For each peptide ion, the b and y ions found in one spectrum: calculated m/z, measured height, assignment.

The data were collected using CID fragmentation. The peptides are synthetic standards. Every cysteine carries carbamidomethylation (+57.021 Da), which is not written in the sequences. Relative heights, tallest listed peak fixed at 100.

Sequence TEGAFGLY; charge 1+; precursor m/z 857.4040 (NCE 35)
'288.119','2' b3+
'359.156','7' b4+
'499.255','24' y4+
'506.225','16' b5+
'563.246','9' b6+
'570.292','2' y5+
'627.314','16' y6+
'676.330','100' b7+

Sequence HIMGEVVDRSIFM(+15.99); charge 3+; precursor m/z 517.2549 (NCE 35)
'166.053','13' y1+
'251.150','1' b2+
'313.122','64' y2+
'334.165','4' b6++
'383.699','11' b7++
'392.687','3' y6++
'426.206','4' y3+
'441.213','1' b8++
'442.221','19' y7++
'491.755','5' y8++
'562.779','10' b10++
'568.255','10' b5+
'584.787','2' y10++
'619.322','100' b11++
'667.323','33' b6+
'669.339','6' y5+
'692.856','97' b12++
'766.392','2' b7+
'784.366','27' y6+
'883.434','7' y7+

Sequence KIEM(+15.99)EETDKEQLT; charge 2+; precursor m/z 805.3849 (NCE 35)
'361.208','1' y3+
'371.229','4' b3+
'482.235','2' y8++
'518.264','3' b4+
'560.763','2' b9++
'618.346','13' y5+
'625.284','7' b10++
'647.307','7' b5+
'689.314','26' b11++
'733.373','5' y6+
'741.337','2' y12++
'745.856','100' b12++
'776.349','15' b6+
'834.420','5' y7+
'877.397','9' b7+
'963.463','4' y8+
'992.424','30' b8+
'1092.505','2' y9+
'1120.519','12' b9+
'1239.541','4' y10+
'1249.562','8' b10+
'1368.583','5' y11+
'1377.620','2' b11+
'1481.668','2' y12+

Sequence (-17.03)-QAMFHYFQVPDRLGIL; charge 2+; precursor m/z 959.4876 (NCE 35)
'571.393','24' y5+
'598.244','27' b5+
'686.420','2' y6+
'729.399','12' y12++
'752.346','7' b12++
'761.308','29' b6+
'783.472','100' y7+
'802.933','2' y13++
'808.888','10' b13++
'837.398','32' b14++
'868.453','3' y14++
'882.541','26' y8+
'893.940','51' b15++
'903.972','5' y15++
'908.376','16' b7+
'1010.599','12' y9+
'1036.435','28' b8+
'1135.503','52' b9+
'1157.668','38' y10+
'1320.731','25' y11+
'1347.583','8' b11+
'1457.790','3' y12+

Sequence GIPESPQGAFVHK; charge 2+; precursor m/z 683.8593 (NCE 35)
'484.240','1' b5+
'485.759','3' y9++
'530.309','1' y4+
'598.807','100' y11++
'883.478','6' y8+
'970.510','4' y9+
'1196.606','2' y11+

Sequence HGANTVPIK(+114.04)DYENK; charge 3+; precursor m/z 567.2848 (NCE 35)
'195.088','2' b2+
'241.111','2' b5++
'261.156','7' y2+
'266.125','1' b3+
'277.134','7' y4++
'290.646','7' b6++
'339.172','2' b7++
'380.168','4' b4+
'390.198','2' y3+
'455.717','6' y6++
'481.215','31' b5+
'512.259','2' y7++
'516.783','2' b9++
'553.262','9' y4+
'560.785','100' y8++
'580.284','44' b6+
'610.320','1' y9++
'668.289','9' y5+
'720.349','3' b12++
'777.371','3' b13++
'781.894','2' y13++
'790.421','4' b8+
'910.427','6' y6+
'1023.511','2' y7+
'1120.563','30' y8+

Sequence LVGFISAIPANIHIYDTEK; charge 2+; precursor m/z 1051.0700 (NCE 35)
'377.203','1' y3+
'417.250','2' b4+
'530.334','2' b5+
'617.366','1' b6+
'655.293','4' y5+
'688.403','11' b7+
'768.377','2' y6+
'786.407','2' y14++
'801.487','10' b8+
'842.949','2' y15++
'905.436','7' y7+
'944.994','3' y17++
'978.017','2' b18++
'994.528','2' y18++
'1018.520','7' y8+
'1132.563','2' y9+
'1196.704','2' b12+
'1203.600','2' y10+
'1300.653','100' y11+
'1333.763','2' b13+
'1413.737','12' y12+
'1446.847','3' b14+
'1484.774','4' y13+
'1571.806','10' y14+
'1609.910','1' b15+
'1684.891','2' y15+
'1724.937','2' b16+

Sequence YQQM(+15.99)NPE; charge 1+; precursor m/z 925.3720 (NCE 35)
'292.129','2' b2+
'359.156','3' y3+
'420.188','6' b3+
'506.192','10' y4+
'567.223','22' b4+
'634.250','23' y5+
'681.266','100' b5+
'762.309','2' y6+
'778.319','9' b6+

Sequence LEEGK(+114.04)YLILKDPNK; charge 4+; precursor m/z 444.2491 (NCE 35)
'147.113','2' y1+
'243.134','22' b2+
'301.169','2' y5++
'314.199','3' y8+++
'336.172','5' b5++
'358.208','56' y3+
'368.553','2' y9+++
'372.177','4' b3+
'414.253','18' y7++
'417.703','6' b6++
'429.198','3' b4+
'449.266','1' y10+++
'468.273','17' y11+++
'470.795','18' y8++
'473.235','38' y4+
'474.245','10' b7++
'505.280','100' b12+++
'511.287','30' y12+++
'530.787','4' b8++
'543.294','3' b13+++
'552.327','32' y9++
'554.302','79' y13+++
'601.330','4' y5+
'671.336','3' b5+
'673.396','1' y10++
'701.906','2' y11++
'714.414','4' y6+
'766.428','2' y12++
'827.499','1' y7+
'834.399','1' b6+
'947.483','1' b7+